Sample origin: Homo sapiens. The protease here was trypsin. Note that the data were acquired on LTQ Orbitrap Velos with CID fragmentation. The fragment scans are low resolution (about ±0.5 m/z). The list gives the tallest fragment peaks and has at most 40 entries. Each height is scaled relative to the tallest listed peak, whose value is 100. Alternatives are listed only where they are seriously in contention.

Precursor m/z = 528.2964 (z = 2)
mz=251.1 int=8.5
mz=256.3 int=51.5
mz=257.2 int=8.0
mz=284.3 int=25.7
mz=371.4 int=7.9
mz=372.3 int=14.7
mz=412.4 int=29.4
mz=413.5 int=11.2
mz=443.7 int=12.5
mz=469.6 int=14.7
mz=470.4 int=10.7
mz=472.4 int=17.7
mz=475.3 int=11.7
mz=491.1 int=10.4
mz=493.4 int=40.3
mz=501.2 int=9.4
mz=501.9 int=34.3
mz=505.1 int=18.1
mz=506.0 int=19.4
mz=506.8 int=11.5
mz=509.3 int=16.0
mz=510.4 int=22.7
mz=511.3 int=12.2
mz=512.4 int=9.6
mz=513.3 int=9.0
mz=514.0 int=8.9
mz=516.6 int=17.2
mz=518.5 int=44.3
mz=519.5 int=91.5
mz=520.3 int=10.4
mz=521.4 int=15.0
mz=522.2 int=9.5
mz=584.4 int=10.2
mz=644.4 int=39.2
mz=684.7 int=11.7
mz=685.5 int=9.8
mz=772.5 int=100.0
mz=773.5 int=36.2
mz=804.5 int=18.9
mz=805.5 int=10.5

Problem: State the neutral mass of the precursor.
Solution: 1054.578 Da, where the mass equals 2 times (m/z − 1.00728).

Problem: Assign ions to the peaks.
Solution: 371.4 is y3; 472.4 is y4; 644.4 is y6; 772.5 is y7; 284.3 is b2; 412.4 is b3; 584.4 is b5; 256.3 is a2 or y2-H2O; 519.5 is precursor-H2O++; 413.5 is b3 isotope; 773.5 is y7 isotope

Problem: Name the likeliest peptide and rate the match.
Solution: (+57.02)-LLQGDTPVR (highly likely)

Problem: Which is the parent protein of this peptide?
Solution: Periostin (POSTN, Q15063), residues 807 to 815.

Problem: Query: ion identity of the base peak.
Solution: m/z 772.5 = y7; the last 7 residues (QGDTPVR), charge 1+.